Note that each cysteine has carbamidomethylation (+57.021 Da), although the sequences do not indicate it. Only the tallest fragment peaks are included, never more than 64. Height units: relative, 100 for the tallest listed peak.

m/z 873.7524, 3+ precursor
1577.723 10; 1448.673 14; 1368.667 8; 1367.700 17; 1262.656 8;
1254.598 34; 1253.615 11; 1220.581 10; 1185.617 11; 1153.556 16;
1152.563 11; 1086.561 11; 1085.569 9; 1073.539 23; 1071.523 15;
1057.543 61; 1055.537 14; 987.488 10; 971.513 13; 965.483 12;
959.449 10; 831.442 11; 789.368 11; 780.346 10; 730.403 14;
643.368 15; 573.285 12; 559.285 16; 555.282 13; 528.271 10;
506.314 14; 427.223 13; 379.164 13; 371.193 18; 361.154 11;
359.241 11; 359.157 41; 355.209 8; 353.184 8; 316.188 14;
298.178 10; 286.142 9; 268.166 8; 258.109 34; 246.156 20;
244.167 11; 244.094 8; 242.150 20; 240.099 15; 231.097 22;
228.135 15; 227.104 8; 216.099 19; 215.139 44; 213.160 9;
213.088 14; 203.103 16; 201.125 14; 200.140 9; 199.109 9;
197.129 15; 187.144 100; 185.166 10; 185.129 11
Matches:
#1 TITEQIQEVENNM[Oxidation]P[Oxidation]ETSHFLAR (0.70)
Measured neutral mass: 2618.235 Da
Identified fragments:
246.16  y2
359.24  y3
506.31  y4
643.37  y5
730.40  y6
831.44  y7
1073.54  y9
1220.58  y10
1448.67  y12
1577.72  y13
789.37  y13++
215.14  b2
316.19  b3
573.29  b5
1055.54  y9-H2O
528.27  y9-H2O++
780.35  y13-H2O++
197.13  b2-H2O
298.18  b3-H2O
427.22  b4-H2O
555.28  b5-H2O
1153.56  b10-H2O
187.14  a2
185.13  int LA
203.10  int TE-CO
213.09  int TE-H2O
216.10  int EN-CO
231.10  int TE
240.10  int EQ-H2O
242.15  int QI
244.09  int EN
258.11  int EQ
353.18  int EQI-H2O
359.16  int TEQ
371.19  int EQI

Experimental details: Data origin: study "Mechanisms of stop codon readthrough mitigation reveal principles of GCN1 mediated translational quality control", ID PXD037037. Organisms in this study: Caenorhabditis elegans and Homo sapiens. enzyme=trypsin. Fragment spectra were generated by HCD and measured on Q Exactive HF.